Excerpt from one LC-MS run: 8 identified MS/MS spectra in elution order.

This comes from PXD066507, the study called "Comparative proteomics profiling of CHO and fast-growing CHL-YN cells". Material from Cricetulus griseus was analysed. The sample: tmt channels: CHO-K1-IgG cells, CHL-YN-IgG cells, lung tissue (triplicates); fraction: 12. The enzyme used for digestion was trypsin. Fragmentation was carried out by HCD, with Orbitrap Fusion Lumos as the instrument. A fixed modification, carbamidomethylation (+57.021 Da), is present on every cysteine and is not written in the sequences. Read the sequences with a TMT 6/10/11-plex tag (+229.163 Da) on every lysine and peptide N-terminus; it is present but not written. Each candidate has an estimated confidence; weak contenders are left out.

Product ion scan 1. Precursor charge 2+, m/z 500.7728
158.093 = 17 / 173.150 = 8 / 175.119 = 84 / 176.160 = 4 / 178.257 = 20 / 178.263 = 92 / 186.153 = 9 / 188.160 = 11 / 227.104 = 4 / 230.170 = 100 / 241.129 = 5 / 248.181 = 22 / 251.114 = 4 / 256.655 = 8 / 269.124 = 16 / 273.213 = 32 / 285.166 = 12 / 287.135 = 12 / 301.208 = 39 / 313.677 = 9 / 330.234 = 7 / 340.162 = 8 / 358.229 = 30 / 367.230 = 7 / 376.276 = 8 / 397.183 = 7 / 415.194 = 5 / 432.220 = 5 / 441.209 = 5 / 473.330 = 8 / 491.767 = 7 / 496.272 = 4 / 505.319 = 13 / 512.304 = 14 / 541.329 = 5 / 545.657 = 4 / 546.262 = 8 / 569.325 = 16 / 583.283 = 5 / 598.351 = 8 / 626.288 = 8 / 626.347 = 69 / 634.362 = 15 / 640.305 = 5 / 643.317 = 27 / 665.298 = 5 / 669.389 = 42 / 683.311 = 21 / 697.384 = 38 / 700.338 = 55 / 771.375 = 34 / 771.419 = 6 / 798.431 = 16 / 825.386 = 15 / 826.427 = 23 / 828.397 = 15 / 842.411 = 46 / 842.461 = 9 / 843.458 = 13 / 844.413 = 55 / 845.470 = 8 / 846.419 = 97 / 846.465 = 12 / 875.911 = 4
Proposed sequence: AGPGGGAER (99%)
Chemical formula: C38[13C]4H70N13[15N]O14
Fragment assignments: 175.119 -> y1, 432.220 -> y4, 546.262 -> y6, 643.317 -> y7, 700.338 -> y8, 301.208 -> b1, 358.229 -> b2, 512.304 -> b4, 569.325 -> b5, 626.347 -> b6, 697.384 -> b7, 826.427 -> b8, 158.093 -> y1-NH3, 287.135 -> y2-NH3, 415.194 -> y4-NH3, 626.288 -> y7-NH3, 683.311 -> y8-NH3, 273.213 -> a1, 330.234 -> a2, 541.329 -> a5, 598.351 -> a6, 669.389 -> a7, 798.431 -> a8, 491.767 -> precursor-H2O++, 269.124 -> GPGG internal, 340.162 -> PGGGA internal, 230.170 -> cleaved tag

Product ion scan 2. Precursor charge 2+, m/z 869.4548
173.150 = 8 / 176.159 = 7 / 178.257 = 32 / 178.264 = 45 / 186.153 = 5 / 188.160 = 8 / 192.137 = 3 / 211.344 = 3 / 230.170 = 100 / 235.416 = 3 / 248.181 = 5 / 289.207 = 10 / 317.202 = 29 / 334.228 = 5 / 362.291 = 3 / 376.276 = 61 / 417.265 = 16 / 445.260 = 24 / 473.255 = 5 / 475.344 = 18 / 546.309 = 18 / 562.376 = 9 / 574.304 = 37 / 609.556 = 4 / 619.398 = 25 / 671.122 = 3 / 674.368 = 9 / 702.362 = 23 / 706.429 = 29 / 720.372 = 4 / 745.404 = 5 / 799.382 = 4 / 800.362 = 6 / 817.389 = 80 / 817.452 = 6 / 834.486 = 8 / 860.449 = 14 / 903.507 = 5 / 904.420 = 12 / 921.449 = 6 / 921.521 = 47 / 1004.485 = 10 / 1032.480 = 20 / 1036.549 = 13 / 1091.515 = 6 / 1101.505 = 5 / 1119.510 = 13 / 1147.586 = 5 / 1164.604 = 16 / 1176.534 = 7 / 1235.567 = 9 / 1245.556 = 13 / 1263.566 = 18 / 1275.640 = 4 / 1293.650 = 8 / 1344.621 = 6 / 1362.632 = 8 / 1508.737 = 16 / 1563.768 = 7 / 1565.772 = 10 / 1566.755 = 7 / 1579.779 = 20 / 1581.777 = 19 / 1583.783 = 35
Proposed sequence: SQEQDSQSGSVK (99%)
Chemical formula: C65[13C]8H122N18[15N]2O28
Fragment assignments: 376.276 -> y1, 475.344 -> y2, 562.376 -> y3, 619.398 -> y4, 706.429 -> y5, 834.486 -> y6, 921.521 -> y7, 1036.549 -> y8, 1164.604 -> y9, 1293.650 -> y10, 317.202 -> b1, 445.260 -> b2, 574.304 -> b3, 702.362 -> b4, 817.389 -> b5, 904.420 -> b6, 1032.480 -> b7, 1119.510 -> b8, 1176.534 -> b9, 1263.566 -> b10, 1362.632 -> b11, 903.507 -> y7-H2O, 1147.586 -> y9-NH3, 1275.640 -> y10-H2O, 799.382 -> b5-H2O, 800.362 -> b5-NH3, 1101.505 -> b8-H2O, 1245.556 -> b10-H2O, 1344.621 -> b11-H2O, 289.207 -> a1, 417.265 -> a2, 546.309 -> a3, 674.368 -> a4, 1004.485 -> a7, 1091.515 -> a8, 1235.567 -> a10, 860.449 -> precursor-H2O++, 230.170 -> cleaved tag

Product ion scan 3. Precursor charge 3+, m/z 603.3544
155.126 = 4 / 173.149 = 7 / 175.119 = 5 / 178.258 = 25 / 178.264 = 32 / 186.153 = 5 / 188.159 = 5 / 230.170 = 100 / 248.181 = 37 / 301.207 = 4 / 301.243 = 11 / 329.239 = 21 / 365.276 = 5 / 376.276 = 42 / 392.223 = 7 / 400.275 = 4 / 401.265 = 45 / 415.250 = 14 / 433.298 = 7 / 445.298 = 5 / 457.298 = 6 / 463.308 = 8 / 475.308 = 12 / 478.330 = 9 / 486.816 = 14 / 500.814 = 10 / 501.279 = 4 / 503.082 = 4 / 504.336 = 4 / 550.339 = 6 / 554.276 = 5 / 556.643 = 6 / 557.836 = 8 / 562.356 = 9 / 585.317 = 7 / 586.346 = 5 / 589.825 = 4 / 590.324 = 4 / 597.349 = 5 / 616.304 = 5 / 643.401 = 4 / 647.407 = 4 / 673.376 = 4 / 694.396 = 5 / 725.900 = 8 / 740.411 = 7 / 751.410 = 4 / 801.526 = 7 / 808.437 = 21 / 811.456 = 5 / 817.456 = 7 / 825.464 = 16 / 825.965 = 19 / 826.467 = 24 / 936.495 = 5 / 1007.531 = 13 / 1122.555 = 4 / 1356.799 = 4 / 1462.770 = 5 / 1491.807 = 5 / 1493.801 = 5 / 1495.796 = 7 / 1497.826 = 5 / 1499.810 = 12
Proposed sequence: VKDAQGGGSSSK (99%)
Chemical formula: C68[13C]12H137N18[15N]3O25
Fragment assignments: 376.276 -> y1, 463.308 -> y2, 550.339 -> y3, 694.396 -> y5, 751.410 -> y6, 808.437 -> y7, 936.495 -> y8, 1007.531 -> y9, 1122.555 -> y10, 740.411 -> y11++, 329.239 -> b1, 801.526 -> b3, 401.265 -> b3++, 500.814 -> b5++, 557.836 -> b7++, 586.346 -> b8++, 673.376 -> b10++, 445.298 -> y2-H2O, 301.243 -> a1, 597.349 -> precursor-H2O+++, 230.170 -> cleaved tag

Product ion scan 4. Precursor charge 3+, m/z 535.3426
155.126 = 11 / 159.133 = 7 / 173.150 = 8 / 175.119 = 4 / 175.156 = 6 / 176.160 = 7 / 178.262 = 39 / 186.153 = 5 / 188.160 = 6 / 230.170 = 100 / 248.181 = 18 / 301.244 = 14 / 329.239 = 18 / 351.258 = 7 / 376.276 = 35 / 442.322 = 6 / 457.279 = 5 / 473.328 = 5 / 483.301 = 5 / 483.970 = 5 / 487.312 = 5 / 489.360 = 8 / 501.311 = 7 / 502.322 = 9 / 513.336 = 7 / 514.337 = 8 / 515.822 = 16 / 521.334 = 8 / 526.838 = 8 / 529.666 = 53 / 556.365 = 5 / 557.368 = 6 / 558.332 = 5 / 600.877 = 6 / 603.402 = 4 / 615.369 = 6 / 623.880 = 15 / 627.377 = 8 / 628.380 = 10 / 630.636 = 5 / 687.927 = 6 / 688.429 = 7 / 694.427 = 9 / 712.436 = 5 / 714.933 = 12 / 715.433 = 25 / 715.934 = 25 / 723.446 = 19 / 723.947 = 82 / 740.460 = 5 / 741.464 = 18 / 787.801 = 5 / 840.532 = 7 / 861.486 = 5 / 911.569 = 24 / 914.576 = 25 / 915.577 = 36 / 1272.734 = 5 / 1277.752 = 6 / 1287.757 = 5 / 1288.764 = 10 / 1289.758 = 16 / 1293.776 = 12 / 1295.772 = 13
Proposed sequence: KREENLK (90%)
Chemical formula: C62[13C]12H129N16[15N]3O19
Fragment assignments: 376.276 -> y1, 489.360 -> y2, 603.402 -> y3, 861.486 -> y5, 501.311 -> b4++, 558.332 -> b5++, 529.666 -> precursor-NH3+++, 230.170 -> cleaved tag

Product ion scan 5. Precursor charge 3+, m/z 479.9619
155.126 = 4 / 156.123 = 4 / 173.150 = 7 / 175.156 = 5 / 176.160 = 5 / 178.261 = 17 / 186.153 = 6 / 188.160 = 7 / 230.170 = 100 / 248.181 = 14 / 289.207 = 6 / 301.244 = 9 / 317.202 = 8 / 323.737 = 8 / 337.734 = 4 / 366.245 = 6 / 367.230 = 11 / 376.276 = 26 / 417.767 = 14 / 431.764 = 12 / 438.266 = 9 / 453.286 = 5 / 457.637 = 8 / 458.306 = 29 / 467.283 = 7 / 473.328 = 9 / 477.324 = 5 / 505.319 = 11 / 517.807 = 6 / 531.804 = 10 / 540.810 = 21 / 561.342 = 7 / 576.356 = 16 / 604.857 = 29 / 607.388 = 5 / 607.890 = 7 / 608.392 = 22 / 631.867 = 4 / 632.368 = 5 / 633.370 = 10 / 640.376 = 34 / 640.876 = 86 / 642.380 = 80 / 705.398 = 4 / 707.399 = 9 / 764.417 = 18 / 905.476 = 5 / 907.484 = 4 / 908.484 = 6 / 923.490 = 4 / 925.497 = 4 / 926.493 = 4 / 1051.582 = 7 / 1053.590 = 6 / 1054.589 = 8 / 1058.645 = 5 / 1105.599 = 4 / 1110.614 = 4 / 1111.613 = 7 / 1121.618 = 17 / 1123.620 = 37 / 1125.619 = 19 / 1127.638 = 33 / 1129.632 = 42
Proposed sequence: SKGMAEK (90%)
Chemical formula: C54[13C]12H115N12[15N]3O17S; From protein: Integrin beta (Itgb1, G3HZ55); Organism: Cricetulus griseus
Fragment assignments: 376.276 -> y1, 505.319 -> y2, 576.356 -> y3, 707.399 -> y4, 764.417 -> y5, 561.342 -> y6++, 317.202 -> b1, 337.734 -> b2++, 366.245 -> b3++, 431.764 -> b4++, 467.283 -> b5++, 531.804 -> b6++, 289.207 -> a1, 230.170 -> cleaved tag

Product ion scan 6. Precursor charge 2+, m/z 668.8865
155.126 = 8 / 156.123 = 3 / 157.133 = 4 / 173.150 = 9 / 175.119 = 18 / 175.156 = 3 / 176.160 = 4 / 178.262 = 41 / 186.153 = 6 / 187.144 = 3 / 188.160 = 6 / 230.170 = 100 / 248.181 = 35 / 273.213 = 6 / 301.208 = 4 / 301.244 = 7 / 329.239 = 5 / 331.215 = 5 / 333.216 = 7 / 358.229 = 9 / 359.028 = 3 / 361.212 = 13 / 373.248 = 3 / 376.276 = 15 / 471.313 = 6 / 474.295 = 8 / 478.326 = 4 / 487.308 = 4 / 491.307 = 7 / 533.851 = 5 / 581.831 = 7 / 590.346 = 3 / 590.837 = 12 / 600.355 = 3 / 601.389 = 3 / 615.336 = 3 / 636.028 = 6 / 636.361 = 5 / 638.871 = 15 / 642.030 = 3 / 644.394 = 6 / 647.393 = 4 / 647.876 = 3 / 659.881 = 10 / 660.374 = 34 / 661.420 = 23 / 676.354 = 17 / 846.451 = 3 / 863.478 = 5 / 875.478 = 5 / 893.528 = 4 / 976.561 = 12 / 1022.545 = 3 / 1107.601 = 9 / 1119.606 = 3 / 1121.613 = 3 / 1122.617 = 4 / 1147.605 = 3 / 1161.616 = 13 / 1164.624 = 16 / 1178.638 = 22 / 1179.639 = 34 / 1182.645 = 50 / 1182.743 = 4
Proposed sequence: MLSDKER (90%)
Chemical formula: C51[13C]8H103N13[15N]2O17S
Fragment assignments: 175.119 -> y1, 661.420 -> y3, 863.478 -> y5, 976.561 -> y6, 361.212 -> b1, 474.295 -> b2, 676.354 -> b4, 581.831 -> b6++, 644.394 -> y3-NH3, 846.451 -> y5-NH3, 333.216 -> a1, 659.881 -> precursor-H2O++, 660.374 -> precursor-NH3++, 230.170 -> cleaved tag

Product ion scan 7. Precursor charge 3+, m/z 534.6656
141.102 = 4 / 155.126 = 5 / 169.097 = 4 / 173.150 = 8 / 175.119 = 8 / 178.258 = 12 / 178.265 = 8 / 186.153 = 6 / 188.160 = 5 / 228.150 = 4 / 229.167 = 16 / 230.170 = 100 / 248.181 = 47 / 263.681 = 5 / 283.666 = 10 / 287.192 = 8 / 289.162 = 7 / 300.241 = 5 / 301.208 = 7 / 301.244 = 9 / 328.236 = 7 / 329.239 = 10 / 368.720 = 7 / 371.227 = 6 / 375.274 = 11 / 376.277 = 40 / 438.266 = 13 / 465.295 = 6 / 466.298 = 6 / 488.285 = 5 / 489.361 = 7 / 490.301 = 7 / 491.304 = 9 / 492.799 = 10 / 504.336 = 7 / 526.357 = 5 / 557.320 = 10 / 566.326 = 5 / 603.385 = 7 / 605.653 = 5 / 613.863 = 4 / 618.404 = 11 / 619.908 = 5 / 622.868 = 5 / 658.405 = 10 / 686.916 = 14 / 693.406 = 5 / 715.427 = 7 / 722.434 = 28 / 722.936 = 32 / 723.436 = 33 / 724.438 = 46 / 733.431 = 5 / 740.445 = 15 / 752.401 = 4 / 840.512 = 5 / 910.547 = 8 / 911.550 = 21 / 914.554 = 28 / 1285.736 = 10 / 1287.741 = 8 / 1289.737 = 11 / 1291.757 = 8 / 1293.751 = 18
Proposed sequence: GPQKDELK (90%)
Chemical formula: C63[13C]12H127N14[15N]3O20
Fragment assignments: 376.277 -> y1, 489.361 -> y2, 618.404 -> y3, 733.431 -> y4, 658.405 -> y7++, 287.192 -> b1, 492.799 -> b5++, 557.320 -> b6++, 613.863 -> b7++, 715.427 -> y4-H2O, 230.170 -> cleaved tag

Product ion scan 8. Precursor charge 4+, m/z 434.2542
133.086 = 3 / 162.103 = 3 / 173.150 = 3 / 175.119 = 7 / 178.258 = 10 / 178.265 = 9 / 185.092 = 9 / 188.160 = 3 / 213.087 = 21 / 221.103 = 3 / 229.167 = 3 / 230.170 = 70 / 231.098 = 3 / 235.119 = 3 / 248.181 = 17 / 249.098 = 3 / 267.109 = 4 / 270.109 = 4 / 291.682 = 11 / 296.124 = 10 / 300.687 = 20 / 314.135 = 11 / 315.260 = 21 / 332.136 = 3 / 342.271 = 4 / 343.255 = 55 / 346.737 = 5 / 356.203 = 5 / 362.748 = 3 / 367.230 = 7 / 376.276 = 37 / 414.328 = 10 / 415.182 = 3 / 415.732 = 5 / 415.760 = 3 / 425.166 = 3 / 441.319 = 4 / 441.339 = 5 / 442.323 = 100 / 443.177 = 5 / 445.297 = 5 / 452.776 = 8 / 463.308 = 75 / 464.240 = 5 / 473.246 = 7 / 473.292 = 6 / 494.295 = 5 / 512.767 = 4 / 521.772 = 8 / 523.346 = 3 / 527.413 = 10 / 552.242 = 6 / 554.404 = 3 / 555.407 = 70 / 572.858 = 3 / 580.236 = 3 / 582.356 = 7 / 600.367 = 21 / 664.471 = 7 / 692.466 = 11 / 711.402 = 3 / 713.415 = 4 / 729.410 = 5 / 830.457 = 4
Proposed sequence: IVLHPDTEHSK (99%)
Chemical formula: C72[13C]8H130N18[15N]2O22
Fragment assignments: 376.276 -> y1, 463.308 -> y2, 600.367 -> y3, 300.687 -> y3++, 729.410 -> y4, 830.457 -> y5, 415.732 -> y5++, 473.246 -> y6++, 521.772 -> y7++, 343.255 -> b1, 442.323 -> b2, 555.407 -> b3, 692.466 -> b4, 346.737 -> b4++, 452.776 -> b6++, 445.297 -> y2-H2O, 582.356 -> y3-H2O, 291.682 -> y3-H2O++, 711.402 -> y4-H2O, 356.203 -> y4-H2O++, 464.240 -> y6-H2O++, 512.767 -> y7-H2O++, 494.295 -> b7-H2O++, 315.260 -> a1, 414.328 -> a2, 527.413 -> a3, 664.471 -> a4, 185.092 -> PD-CO internal, 213.087 -> PD internal, 231.098 -> TE internal, 235.119 -> HP internal, 249.098 -> EH-H2O internal, 267.109 -> EH internal, 296.124 -> PDT-H2O internal, 314.135 -> PDT internal, 443.177 -> PDTE internal, 580.236 -> PDTEH internal, 230.170 -> cleaved tag